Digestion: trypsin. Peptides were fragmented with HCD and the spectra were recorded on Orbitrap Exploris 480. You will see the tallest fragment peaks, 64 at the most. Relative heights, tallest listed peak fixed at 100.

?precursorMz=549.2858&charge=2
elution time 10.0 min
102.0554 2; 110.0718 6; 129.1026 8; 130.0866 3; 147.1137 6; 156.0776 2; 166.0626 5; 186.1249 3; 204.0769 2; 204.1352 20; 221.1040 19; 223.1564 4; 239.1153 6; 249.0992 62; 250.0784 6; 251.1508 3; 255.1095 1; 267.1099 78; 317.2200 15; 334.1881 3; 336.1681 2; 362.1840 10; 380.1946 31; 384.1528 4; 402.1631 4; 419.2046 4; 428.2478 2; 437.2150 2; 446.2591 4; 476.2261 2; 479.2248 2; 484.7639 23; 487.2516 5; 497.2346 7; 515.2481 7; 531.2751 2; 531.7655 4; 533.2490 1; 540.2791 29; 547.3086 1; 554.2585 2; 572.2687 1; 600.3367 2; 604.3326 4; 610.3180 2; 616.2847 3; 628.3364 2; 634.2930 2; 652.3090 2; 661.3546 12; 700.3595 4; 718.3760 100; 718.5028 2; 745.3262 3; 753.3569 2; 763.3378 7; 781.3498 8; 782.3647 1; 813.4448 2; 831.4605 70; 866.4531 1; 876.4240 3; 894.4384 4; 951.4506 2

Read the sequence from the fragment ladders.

Precursor m/z = 549.2858, charge = 2+, neutral mass = 1096.557 Da.

Starting from water plus a proton (19.018), the y series reads from the C-terminus:
y1 147.1137: +128.0959 = K
y2 204.1352: +57.0215 = G
y3 317.2200: +113.0848 = L/I
y4 446.2591: +129.0391 = E
y5 547.3086: +101.0495 = T
y6 604.3326: +57.0240 = G
y7 661.3546: +57.0220 = G
y8 718.3760: +57.0214 = G
y9 831.4605: +113.0845 = L/I
From the last y ion to the whole peptide (MH+): 266.10 = a gap that fits E + H (order open)

The b-ion series, read from the N-terminus, with a start of 1.007 (one proton):
b2 267.1099: +266.1026 = a gap that fits E + H (order open)
b3 380.1946: +113.0847 = L/I
b4 437.2150: +57.0204 = G
b? 652.3090: +215.0940 = a gap that fits N + T, or Q + S (order open)
b? 781.3498: +129.0408 = E
b? 894.4384: +113.0886 = L/I
b? 951.4506: +57.0122 = G
Remainder from the last b ion to MH+ minus water: 128.10 = K

Reading, N- to C-terminus: [266.1026 Da]LGGGTELGK (unresolved stretches are given as masses). L stands for leucine or isoleucine, which have the same mass.

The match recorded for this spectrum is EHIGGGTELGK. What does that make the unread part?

EH weighs 266.102, for the gap of 266.1026.
The peptide's calculated mass is 1096.551 Da.

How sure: 0.99
Annotated peaks:
718.3760  y8
267.1099  b2
831.4605  y9
249.0992  b2-H2O
380.1946  b3
540.2791  p-H2O++
484.7639  y10++
204.1352  y2
317.2200  y3
661.3546  y7
362.1840  b3-H2O
781.3498  b8
129.1026  y1-H2O
763.3378  b8-H2O
239.1153  a2
147.1137  y1
110.0718  immonium H
604.3326  y6
223.1564  internal HI-CO
894.4384  b9
446.2591  y4
419.2046  b4-H2O
700.3595  y8-H2O
186.1249  y2-H2O
251.1508  internal HI
130.0866  y1-NH3
876.4240  b9-H2O
652.3090  b7
951.4506  b10
634.2930  b7-H2O
813.4448  y9-H2O
437.2150  b4
102.0554  a1
753.3569  a8
428.2478  y4-H2O
533.2490  b6-H2O
547.3086  y5